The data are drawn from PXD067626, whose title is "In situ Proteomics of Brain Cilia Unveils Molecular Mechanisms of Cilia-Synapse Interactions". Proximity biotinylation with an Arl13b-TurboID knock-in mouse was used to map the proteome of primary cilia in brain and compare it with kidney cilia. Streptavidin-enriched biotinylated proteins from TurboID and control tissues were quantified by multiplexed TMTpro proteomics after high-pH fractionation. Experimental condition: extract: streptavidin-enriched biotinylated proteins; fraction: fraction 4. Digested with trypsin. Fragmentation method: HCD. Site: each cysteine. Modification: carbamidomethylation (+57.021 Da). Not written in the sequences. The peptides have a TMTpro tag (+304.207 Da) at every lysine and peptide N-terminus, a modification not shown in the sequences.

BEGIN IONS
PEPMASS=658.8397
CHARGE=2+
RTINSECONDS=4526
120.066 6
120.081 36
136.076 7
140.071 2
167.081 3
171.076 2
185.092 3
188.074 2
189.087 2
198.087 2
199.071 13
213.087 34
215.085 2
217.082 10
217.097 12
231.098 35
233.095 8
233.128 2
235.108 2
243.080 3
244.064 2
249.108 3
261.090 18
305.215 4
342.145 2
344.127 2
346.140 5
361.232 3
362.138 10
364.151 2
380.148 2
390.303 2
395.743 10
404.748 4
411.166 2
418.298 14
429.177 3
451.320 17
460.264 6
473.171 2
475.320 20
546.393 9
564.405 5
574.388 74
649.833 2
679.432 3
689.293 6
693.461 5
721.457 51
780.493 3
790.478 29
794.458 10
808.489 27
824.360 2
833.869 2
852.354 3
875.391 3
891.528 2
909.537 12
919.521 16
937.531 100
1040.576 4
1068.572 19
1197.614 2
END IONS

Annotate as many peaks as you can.
120.07: y1
249.11: y2
380.15: y3
418.30: b1
475.32: b2
574.39: b3
721.46: b4
808.49: b5
937.53: b6
1068.57: b7
1197.61: b8
231.10: y2-H2O
362.14: y3-H2O
790.48: b5-H2O
919.52: b6-H2O
390.30: a1
546.39: a3
693.46: a4
780.49: a5
909.54: a6
1040.58: a7
649.83: parent-H2O²⁺
189.09: internal SE-CO
199.07: internal SE-H2O
217.08: internal SE
217.10: internal FS-H2O
233.10: internal EM-CO
235.11: internal FS
243.08: internal EM-H2O
261.09: internal EM
346.14: internal FSE-H2O
364.15: internal FSE
120.08: immonium F
305.22: intact tag

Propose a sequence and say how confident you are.
1. LGVFSEMET | 99%

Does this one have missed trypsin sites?
None present.

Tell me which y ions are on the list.
y1, y2 and y3.

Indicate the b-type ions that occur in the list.
b1, b2, b3, b4, b5, b6, b7 and b8.